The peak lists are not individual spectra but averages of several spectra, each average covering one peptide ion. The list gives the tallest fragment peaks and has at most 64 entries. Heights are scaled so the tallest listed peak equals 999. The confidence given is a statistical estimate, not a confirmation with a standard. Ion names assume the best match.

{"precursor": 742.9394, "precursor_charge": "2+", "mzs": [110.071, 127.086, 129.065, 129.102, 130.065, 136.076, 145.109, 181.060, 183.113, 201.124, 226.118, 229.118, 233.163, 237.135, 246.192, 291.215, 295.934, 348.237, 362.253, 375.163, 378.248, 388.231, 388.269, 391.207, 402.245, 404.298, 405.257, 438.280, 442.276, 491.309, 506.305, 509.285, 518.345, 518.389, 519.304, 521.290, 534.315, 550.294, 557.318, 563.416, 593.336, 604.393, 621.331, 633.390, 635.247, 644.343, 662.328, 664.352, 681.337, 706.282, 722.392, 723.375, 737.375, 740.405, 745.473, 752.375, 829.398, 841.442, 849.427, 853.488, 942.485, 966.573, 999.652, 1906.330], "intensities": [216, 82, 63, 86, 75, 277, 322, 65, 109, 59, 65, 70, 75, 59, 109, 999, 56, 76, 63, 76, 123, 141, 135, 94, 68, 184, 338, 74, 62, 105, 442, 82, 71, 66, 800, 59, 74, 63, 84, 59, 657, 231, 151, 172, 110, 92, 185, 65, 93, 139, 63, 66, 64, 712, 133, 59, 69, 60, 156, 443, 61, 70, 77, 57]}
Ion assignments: 291.215 = y1+ | 506.305 = y3+ | 593.336 = y4+ | 740.405 = y5+ | 853.488 = y6+ | 966.573 = y7+ | 405.257 = b2+ | 519.304 = b3+ | 745.473 = b5+ | 388.231 = y2-NH3+ | 722.392 = y5-H2O+ | 723.375 = y5-NH3+ | 491.309 = a3+ | 145.109 = intact tag
Call: [iTRAQ4plex]-IFNLIFSTNK[iTRAQ4plex] (99%)
PTMs: an iTRAQ 4-plex tag on the N-terminus and an iTRAQ 4-plex tag on K10 | Elemental formula: C65[13C]6H113N15[15N]2O17 | Calculated mass: 1483.8642 Da | Explained intensity: 52% | Cleavages seen: 7 of 9

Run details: Taxonomy: Plasmodium falciparum. Fragmentation used: HCD.